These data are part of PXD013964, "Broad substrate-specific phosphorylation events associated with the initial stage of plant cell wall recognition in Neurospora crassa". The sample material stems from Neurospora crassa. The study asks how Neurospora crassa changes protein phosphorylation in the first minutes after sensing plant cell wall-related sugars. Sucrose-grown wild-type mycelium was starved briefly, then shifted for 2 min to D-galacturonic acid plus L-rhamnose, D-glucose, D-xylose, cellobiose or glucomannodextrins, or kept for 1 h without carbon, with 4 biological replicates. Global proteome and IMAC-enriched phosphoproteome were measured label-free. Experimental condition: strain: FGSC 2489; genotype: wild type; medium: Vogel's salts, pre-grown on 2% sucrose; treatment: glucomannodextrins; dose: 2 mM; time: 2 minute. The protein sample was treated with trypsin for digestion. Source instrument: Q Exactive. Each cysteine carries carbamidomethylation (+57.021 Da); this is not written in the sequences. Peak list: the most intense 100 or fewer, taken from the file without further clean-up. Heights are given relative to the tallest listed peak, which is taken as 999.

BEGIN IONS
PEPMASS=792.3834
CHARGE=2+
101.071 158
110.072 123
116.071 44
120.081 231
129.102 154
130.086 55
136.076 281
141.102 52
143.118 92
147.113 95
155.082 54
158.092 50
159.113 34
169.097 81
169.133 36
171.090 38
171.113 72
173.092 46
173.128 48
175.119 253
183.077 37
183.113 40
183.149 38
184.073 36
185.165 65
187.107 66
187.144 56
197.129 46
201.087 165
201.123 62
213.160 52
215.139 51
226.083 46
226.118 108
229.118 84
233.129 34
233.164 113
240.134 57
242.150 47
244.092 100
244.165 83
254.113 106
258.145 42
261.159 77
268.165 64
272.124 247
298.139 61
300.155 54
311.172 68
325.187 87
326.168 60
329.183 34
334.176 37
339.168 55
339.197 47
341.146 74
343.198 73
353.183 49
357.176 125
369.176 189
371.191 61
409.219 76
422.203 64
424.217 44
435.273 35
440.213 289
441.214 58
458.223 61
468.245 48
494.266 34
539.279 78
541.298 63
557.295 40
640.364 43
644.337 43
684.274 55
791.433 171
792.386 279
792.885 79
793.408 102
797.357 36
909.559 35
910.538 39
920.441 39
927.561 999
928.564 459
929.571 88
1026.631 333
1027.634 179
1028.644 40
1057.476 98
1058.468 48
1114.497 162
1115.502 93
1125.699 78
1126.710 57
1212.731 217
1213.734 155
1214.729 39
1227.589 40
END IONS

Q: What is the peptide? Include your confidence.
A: {"LDQLGPYICDFSR": "99%"}

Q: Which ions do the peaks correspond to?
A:
101.071,imm. Q
120.081,imm. F
136.076,imm. Y
158.092,y1-NH3
175.119,y1
201.123,a2
229.118,b2
329.183,a3
339.168,b3-H2O
357.176,b3
409.219,y3
684.274,y5
797.357,y6
1057.476,y8
1114.497,y9
1115.502,y9 13C
1227.589,y10

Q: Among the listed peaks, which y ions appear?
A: y1, y3, y5, y6, y8, y9 and y10.

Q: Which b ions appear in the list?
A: b2 and b3.

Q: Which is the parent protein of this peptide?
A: U three protein 7 (NCU01502, Q1K5K9), residues 131 to 143.

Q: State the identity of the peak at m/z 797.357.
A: m/z 797.357 is y6: the last 6 residues (ICDFSR), charge 1+.